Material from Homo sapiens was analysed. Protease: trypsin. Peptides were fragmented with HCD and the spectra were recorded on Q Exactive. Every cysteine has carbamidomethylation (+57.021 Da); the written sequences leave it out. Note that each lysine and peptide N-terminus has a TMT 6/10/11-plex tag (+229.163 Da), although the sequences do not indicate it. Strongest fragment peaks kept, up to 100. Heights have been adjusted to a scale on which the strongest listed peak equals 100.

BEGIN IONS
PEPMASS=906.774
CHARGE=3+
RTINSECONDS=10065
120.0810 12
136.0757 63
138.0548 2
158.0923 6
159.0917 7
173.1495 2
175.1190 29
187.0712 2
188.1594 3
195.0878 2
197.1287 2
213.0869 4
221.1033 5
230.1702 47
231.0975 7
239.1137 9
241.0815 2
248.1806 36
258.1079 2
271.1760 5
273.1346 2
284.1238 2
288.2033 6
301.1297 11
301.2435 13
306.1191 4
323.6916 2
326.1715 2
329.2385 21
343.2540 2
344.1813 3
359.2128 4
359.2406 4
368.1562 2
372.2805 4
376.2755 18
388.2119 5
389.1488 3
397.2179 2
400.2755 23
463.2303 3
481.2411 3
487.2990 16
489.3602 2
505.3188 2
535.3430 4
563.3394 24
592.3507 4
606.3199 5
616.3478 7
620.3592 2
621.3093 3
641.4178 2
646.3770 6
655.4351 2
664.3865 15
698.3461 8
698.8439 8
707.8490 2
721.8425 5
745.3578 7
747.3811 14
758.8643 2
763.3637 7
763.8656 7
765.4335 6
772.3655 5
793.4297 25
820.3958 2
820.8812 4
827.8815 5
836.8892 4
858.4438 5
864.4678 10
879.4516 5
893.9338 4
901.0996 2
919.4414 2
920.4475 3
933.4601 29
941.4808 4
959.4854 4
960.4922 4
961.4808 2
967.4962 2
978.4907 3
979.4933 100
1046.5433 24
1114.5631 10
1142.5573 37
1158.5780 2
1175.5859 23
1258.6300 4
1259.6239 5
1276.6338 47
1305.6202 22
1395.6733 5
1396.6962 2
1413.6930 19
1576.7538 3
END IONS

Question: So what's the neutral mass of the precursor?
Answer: 2717.300 Da, found by subtracting 1.00728 from the m/z and multiplying the difference by 3.

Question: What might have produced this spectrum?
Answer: {"VAYTEADYYHTELWMEQALR": "99%"}

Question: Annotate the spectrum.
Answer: imm(Y) at 136.0757, y1-NH3 at 158.0923, imm(W) at 159.0917, y1 at 175.1190, int AD at 187.0712, int TE-H2O at 213.0869, int HT-H2O at 221.1033, tag ion at 230.1702, int TE at 231.0975, int HT at 239.1137, int EQ at 258.1079, y2-NH3 at 271.1760, int YH-CO at 273.1346, y2 at 288.2033, int YH at 301.1297, a1 at 301.2435, int TEL-H2O at 326.1715, b1 at 329.2385, int TEL at 344.1813, y3 at 359.2406, int HTE at 368.1562, a2 at 372.2805, int MEQ at 389.1488, b2 at 400.2755, int HTEL at 481.2411, y4 at 487.2990, a3 at 535.3430, b3 at 563.3394, b4-H2O at 646.3770, b4 at 664.3865, y11-H2O^2 at 698.3461, y11-NH3^2 at 698.8439, b10^2 at 721.8425, y6 at 747.3811, b11-H2O^2 at 763.3637, b11-H2O^2 iso1 at 763.8656, a5 at 765.4335, b11^2 at 772.3655, b5 at 793.4297, b12-H2O^2 at 827.8815, b12^2 at 836.8892, b6 at 864.4678, prec-NH3^3 at 901.0996, y7 at 933.4601, b7-H2O at 961.4808, b7 at 979.4933, y8 at 1046.5433, a8 at 1114.5631, b8 at 1142.5573, y9 at 1175.5859, y10-H2O at 1258.6300, y10-H2O iso1 at 1259.6239, y10 at 1276.6338, b9 at 1305.6202, y11-H2O at 1395.6733, y11 at 1413.6930, y12 at 1576.7538

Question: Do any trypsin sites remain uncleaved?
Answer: None were missed.

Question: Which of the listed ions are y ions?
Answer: y1, y2, y3, y4, y6, y7, y8, y9, y10, y11 and y12.

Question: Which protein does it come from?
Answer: Prolyl 4-hydroxylase subunit alpha-1 (P4HA1, P13674), residues 173 to 192.

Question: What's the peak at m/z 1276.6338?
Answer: Peak m/z 1276.6338 -> y10: the last 10 residues (TELWMEQALR), charge 1+.